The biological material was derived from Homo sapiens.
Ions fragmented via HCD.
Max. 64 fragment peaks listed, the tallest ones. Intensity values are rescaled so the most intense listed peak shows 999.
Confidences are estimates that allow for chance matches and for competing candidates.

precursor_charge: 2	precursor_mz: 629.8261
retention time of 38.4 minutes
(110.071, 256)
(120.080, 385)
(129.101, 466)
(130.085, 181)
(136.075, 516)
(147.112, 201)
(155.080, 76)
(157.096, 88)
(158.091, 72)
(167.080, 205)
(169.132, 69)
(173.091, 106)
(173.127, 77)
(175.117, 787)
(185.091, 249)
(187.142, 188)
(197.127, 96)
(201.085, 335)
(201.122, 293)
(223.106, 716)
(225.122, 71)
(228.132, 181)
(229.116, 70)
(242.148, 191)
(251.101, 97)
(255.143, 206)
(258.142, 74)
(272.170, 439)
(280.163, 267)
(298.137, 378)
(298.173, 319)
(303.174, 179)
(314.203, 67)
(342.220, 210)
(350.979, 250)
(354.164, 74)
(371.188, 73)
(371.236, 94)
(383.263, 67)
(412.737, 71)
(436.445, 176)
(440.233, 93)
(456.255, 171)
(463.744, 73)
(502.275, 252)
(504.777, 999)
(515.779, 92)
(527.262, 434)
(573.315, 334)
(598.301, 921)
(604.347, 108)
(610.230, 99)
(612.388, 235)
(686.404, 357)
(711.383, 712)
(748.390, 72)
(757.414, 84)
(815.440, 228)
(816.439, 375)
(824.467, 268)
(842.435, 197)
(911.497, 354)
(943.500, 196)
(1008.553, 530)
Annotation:
m/z 175.117: y1
m/z 303.174: y2
m/z 440.233: y3
m/z 527.262: y4
m/z 598.301: y5
m/z 711.383: y6
m/z 824.467: y7
m/z 412.737: y7++
m/z 911.497: y8
m/z 456.255: y8++
m/z 1008.553: y9
m/z 504.777: y9++
m/z 251.101: b2
m/z 158.091: y1-NH3
m/z 223.106: a2
m/z 157.096: internal-PS-CO
m/z 167.080: internal-PS-H2O
m/z 173.127: internal-SL-CO
m/z 185.091: internal-PS
m/z 201.122: internal-SL
m/z 280.163: internal-PSL-H2O
m/z 298.173: internal-PSL
m/z 314.203: internal-SLL
m/z 110.071: Imm-H
m/z 136.075: Imm-Y
Candidate: SYPSLLASHQR (0.99)
PTMs: none
Chemical formula: C55H87N17O17
Mass error: -7.1 ppm
Matched intensity: 54%
Observed mass: 1257.638 Da